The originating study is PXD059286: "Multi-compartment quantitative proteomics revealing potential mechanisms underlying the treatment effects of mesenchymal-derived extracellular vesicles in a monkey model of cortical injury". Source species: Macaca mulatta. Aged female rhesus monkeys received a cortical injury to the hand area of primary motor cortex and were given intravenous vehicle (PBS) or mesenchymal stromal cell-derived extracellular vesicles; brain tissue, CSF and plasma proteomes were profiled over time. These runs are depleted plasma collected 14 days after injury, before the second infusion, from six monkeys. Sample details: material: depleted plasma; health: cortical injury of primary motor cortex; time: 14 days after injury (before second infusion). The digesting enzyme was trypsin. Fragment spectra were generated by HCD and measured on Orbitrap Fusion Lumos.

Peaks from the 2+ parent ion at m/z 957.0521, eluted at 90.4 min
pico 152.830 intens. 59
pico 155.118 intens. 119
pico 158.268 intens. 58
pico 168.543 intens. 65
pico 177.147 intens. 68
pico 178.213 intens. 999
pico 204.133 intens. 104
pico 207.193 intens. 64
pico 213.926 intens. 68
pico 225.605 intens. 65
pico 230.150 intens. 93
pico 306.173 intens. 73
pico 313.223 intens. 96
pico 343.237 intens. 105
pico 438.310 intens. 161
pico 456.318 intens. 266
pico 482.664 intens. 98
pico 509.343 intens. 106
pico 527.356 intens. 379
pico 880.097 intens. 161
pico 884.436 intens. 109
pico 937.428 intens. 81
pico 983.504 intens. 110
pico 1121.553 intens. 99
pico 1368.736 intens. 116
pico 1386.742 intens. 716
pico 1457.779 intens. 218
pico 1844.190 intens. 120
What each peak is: {"y13": 1386.742, "b5": 527.356, "b4": 456.318, "y14": 1457.779, "b4-18": 438.310, "y13-18": 1368.736, "b5-18": 509.343, "b3": 343.237, "y2": 204.133, "internal-KIA": 313.223, "internal-TK": 230.150}
Call: LTKIAPQLSSEELVSLGK - possible
Neutral mass: 1912.090 Da